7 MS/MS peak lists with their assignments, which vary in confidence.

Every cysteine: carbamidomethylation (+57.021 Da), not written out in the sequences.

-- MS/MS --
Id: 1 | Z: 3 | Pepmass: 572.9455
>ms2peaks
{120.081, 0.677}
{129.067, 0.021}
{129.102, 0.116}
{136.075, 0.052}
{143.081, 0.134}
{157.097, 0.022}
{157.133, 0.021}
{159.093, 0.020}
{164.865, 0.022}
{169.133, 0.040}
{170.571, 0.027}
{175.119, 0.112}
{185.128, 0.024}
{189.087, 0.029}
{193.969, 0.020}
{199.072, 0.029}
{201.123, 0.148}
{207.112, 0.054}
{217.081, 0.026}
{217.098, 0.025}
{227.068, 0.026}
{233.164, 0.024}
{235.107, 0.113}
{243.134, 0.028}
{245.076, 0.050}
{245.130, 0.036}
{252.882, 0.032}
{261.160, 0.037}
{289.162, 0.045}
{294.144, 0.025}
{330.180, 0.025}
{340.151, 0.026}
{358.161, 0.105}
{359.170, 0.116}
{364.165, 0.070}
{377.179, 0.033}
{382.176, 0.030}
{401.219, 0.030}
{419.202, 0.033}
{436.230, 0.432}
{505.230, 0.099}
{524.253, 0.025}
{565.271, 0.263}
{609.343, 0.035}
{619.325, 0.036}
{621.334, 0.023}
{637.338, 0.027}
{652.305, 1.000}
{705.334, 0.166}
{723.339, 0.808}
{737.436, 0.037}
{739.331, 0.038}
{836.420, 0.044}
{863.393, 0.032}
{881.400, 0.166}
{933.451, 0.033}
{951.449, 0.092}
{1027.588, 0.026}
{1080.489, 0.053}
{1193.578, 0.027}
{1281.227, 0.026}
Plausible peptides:
* AAFSFLEDIASEFNR [99%]
Modifications: none
Bonds covered: 12 of 14
From protein: Vesicle-trafficking protein SEC22b (NEMVEDRAFT_v1g165401, A7S1V0)
Fragment assignments:
120.081: Imm-F
143.081: b2
157.133: internal-IA-28
175.119: y1
185.128: internal-IA
189.087: internal-SE-28
199.072: internal-SE-18
207.112: internal-FS-28
217.081: internal-SE
217.098: internal-FS-18
227.068: internal-ED-18
233.164: internal-FL-28
235.107: internal-FS
243.134: internal-LE
245.076: internal-ED
261.160: internal-FL
289.162: y2
340.151: internal-LED-18
358.161: internal-LED
359.170: b4-18
364.165: internal-FSF-18
377.179: b4
382.176: internal-FSF
419.202: y3-17
436.230: y3
505.230: internal-FLED
524.253: b5
565.271: y4
619.325: b6-18
637.338: b6
652.305: y5
705.334: y6-18
723.339: y6
836.420: y7
863.393: b8-18
881.400: b8
933.451: y8-18
951.449: y8
1080.489: y9
1193.578: y10

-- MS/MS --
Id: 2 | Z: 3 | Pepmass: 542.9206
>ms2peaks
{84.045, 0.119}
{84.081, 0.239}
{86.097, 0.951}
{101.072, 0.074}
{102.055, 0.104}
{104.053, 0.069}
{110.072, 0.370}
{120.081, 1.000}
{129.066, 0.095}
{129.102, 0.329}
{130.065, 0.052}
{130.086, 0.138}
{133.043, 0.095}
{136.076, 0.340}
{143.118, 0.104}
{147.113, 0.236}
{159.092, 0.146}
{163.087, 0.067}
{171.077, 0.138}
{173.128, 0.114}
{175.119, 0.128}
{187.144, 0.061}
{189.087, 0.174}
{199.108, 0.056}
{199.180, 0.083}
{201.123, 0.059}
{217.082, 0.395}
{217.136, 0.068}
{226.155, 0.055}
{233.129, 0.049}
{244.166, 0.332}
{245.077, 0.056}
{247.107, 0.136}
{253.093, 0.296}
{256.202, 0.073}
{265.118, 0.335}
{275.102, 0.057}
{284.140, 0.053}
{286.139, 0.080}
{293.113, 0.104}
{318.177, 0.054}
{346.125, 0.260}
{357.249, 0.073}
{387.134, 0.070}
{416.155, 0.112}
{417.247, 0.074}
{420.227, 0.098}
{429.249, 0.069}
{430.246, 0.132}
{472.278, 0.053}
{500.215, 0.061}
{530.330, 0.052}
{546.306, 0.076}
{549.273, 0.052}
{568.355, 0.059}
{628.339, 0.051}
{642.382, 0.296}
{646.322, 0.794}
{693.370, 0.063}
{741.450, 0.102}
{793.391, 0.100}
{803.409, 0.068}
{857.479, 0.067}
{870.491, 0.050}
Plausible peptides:
* DHYPYWHPTPWK [90%]
Modifications: none
Bonds covered: 5 of 11
From protein: Protein DD3-3 (NEMVEDRAFT_v1g190366, A7SJ97)
Fragment assignments:
84.081: Imm-K-17
110.072: Imm-H
129.102: y1-18
130.086: y1-17
136.076: Imm-Y
147.113: y1
159.092: Imm-W
253.093: b2
416.155: b3
430.246: y3
500.215: b7(2+)
549.273: y8-17(2+)
628.339: y5

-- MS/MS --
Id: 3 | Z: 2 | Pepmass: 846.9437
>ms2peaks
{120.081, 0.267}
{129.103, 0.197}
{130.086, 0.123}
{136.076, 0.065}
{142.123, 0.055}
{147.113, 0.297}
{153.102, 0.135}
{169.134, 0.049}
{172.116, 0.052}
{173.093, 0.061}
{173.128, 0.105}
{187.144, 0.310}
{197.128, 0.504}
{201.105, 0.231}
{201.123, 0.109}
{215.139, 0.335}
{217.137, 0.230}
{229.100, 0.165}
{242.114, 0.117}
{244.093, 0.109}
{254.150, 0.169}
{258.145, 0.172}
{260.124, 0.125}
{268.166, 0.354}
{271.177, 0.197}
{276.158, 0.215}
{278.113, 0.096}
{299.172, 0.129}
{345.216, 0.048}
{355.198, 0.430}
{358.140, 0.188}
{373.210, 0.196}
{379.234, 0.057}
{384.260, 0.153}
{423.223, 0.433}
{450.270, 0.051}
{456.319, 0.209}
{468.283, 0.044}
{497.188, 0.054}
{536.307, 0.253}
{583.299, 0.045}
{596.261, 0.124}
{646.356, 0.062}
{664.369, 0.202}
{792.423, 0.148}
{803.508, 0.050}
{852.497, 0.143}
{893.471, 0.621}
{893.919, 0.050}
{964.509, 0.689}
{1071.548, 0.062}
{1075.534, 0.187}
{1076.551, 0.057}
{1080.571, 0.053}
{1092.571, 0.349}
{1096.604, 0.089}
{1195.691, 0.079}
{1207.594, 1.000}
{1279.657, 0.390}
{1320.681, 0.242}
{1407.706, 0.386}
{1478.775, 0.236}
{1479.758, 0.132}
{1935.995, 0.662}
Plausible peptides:
* ITASLDQATQQLFEK [99%]
Modifications: none
Bonds covered: 13 of 14
From protein: Uncharacterized protein (NEMVEDRAFT_v1g63023, A7RM94)
Fragment assignments:
120.081: Imm-F
129.103: y1-18
130.086: y1-17
147.113: y1
173.093: internal-TA
173.128: internal-SL-28
187.144: a2
197.128: b2-18
201.123: internal-SL
215.139: b2
242.114: internal-TAS-18
244.093: internal-DQ
258.145: y2-18
260.124: internal-TAS
268.166: b3-18
276.158: y2
345.216: a4
355.198: b4-18
373.210: b4
423.223: y3
468.283: b5-18
536.307: y4
646.356: y5-18
664.369: y5
792.423: y6
893.471: y7
964.509: y8
1075.534: y9-17
1092.571: y9
1207.594: y10
1320.681: y11
1407.706: y12

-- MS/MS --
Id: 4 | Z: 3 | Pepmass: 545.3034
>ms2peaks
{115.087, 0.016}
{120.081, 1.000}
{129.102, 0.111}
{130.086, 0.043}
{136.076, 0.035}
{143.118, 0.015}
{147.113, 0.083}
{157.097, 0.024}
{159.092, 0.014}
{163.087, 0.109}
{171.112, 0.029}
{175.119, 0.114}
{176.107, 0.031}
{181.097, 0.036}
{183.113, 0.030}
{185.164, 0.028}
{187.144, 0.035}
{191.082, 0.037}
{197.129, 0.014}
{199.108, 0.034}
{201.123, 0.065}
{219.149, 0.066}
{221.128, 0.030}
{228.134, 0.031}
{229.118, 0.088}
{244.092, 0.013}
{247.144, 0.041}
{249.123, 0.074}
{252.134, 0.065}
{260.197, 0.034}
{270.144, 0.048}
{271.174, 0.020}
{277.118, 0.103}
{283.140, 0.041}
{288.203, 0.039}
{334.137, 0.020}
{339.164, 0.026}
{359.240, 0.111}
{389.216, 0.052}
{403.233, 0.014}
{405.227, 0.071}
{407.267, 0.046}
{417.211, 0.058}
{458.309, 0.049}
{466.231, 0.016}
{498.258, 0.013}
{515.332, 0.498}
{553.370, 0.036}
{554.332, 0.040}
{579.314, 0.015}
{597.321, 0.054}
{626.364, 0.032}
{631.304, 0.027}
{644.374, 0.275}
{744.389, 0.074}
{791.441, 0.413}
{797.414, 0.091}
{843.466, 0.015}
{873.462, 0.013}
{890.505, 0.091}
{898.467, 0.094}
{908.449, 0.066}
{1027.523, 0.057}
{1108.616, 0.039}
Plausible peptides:
* IDVPTAFVFEGVALR [99%]
Modifications: none
Bonds covered: 11 of 14
From protein: Sulfatase N-terminal domain-containing protein (NEMVEDRAFT_v1g174400, A7SUA5)
Fragment assignments:
120.081: Imm-F
129.102: internal-GV-28
143.118: internal-VA-28
157.097: internal-GV
171.112: internal-VA
175.119: y1
181.097: internal-PT-18
197.129: internal-VP
199.108: internal-PT
201.123: a2
219.149: internal-FV-28
228.134: internal-GVA
229.118: b2
247.144: internal-FV
249.123: internal-FE-28
252.134: internal-PTA-18
270.144: internal-PTA
271.174: y2-17
277.118: internal-FE
288.203: y2
359.240: y3
417.211: internal-PTAF
458.309: y4
515.332: y5
579.314: b6-18
597.321: b6
626.364: y6-18
644.374: y6
744.389: b7
791.441: y7
843.466: b8
890.505: y8
1108.616: y10

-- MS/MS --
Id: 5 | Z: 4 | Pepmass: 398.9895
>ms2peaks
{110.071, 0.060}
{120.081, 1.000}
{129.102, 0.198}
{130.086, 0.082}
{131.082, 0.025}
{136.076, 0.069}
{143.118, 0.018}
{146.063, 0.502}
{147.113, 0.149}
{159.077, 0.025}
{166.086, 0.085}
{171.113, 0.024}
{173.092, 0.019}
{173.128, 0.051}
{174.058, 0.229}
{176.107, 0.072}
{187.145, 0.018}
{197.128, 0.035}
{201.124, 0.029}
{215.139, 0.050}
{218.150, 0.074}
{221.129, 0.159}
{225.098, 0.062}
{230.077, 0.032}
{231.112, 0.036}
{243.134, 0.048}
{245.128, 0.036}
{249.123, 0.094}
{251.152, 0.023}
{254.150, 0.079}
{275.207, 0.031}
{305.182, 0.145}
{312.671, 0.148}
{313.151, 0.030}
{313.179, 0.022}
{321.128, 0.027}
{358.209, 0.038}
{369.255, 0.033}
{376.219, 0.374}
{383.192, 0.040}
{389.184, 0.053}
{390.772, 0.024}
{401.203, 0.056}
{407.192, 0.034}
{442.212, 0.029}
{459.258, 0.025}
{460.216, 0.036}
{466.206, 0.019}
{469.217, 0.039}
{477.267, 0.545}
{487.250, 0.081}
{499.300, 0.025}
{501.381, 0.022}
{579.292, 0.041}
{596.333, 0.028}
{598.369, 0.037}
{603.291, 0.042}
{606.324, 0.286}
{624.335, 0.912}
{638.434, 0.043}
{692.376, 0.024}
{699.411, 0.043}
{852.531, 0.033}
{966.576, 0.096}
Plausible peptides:
* GTIEIINDVHLIKK [90%]
Modifications: none
Bonds covered: 9 of 13
From protein: 60S acidic ribosomal protein P0 (NEMVEDRAFT_v1g237425, A7SQ36)
Fragment assignments:
110.071: Imm-H
129.102: y1-18
130.086: y1-17
131.082: a2
147.113: y1
159.077: b2
254.150: b3-18
275.207: y2
369.255: y6(2+)
383.192: b4-18
401.203: b4
501.381: y4
638.434: y5
852.531: y7
966.576: y8

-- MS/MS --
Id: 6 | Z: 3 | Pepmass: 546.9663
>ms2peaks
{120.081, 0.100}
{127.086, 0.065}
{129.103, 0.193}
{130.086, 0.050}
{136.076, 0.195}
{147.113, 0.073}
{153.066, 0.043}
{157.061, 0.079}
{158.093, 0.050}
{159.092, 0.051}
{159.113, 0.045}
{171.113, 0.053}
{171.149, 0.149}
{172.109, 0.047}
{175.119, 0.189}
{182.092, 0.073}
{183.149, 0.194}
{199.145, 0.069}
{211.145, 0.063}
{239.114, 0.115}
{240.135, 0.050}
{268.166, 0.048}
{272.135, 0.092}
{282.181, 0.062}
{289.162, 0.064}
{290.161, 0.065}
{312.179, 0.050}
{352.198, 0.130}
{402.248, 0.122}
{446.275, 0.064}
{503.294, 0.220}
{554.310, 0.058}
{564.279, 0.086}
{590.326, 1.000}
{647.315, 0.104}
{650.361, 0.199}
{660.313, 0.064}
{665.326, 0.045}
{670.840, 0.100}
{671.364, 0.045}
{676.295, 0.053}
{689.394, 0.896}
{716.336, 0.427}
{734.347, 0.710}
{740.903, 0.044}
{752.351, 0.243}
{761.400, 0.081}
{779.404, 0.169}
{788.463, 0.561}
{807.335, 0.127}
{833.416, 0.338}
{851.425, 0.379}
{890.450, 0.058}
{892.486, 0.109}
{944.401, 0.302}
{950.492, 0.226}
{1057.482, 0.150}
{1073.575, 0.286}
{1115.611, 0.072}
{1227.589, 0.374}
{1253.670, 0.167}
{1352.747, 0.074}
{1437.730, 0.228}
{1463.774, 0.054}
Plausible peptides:
* HTLPDTSVVVSTINR [99%]
Modifications: none
Bonds covered: 12 of 14
From protein: Uncharacterized protein (NEMVEDRAFT_v1g204606, A7RZU7)
Fragment assignments:
158.093: y1-17
171.149: internal-VV-28
175.119: y1
183.149: internal-LP-28
199.145: internal-VV
211.145: internal-LP
239.114: b2
272.135: y2-17
289.162: y2
352.198: b3
402.248: y3
503.294: y4
564.279: b5
590.326: y5
647.315: b6-18
665.326: b6
689.394: y6
734.347: b7-18
752.351: b7
788.463: y7
833.416: b8-18
851.425: b8
950.492: b9

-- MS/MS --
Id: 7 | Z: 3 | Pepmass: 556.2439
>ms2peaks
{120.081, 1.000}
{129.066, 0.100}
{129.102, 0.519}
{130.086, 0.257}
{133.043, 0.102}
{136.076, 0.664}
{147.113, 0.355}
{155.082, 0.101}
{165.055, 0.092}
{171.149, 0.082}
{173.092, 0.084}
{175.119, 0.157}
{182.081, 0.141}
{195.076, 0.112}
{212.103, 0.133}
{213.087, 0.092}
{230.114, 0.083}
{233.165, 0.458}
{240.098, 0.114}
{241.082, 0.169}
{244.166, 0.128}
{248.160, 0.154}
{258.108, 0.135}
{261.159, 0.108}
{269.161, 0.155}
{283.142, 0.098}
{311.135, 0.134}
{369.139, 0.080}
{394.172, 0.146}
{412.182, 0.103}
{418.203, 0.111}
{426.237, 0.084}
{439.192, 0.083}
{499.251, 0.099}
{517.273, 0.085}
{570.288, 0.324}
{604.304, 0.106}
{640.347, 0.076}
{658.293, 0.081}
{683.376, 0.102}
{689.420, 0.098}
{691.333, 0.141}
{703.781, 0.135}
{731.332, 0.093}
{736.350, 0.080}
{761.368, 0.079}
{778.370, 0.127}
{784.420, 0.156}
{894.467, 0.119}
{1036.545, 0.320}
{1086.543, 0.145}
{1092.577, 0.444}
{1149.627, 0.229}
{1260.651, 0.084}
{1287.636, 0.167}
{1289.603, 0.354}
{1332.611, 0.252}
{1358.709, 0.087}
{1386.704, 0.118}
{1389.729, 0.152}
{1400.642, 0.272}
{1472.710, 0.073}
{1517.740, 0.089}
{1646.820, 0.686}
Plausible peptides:
* FLCEDDQFEHQAK [60%]
Fragment assignments:
120.081: Imm-F
129.102: y1-18
130.086: y1-17
133.043: Imm-C(cam)
147.113: y1
233.165: a2
261.159: b2
703.781: y11(2+)

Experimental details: Source organism: Nematostella vectensis. Proteins were cut into peptides with trypsin. The measurements were made on Q Exactive. Note that fragments of known charge are reported as if singly charged.